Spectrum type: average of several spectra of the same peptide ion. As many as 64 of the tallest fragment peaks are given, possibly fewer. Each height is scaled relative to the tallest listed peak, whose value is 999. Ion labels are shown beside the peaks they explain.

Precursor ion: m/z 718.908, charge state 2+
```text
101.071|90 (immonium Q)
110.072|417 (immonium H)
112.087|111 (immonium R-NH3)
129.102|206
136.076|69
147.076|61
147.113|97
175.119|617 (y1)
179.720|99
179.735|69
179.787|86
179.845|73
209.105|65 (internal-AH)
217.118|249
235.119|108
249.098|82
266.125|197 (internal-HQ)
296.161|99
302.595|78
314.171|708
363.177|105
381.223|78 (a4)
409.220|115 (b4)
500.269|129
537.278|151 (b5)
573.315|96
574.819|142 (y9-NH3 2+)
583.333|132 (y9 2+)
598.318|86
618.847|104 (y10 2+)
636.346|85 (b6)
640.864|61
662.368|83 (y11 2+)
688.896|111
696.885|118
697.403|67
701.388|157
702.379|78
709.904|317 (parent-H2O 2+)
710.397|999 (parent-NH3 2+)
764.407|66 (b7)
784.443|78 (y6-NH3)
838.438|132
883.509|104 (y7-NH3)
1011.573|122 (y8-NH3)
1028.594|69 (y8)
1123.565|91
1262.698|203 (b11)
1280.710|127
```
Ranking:
  LSAHQVQQTLRR | firm
Modifications: none | Elemental formula: C60H105N23O18 | Theoretical neutral mass: 1435.8008 Da | Matched intensity: 56% | Cleavages seen: 8 of 11 | Protein's organism: Escherichia coli | Residues the ladder does not order: Q8-R11

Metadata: Species sampled: Escherichia coli. Fragmentation type: HCD.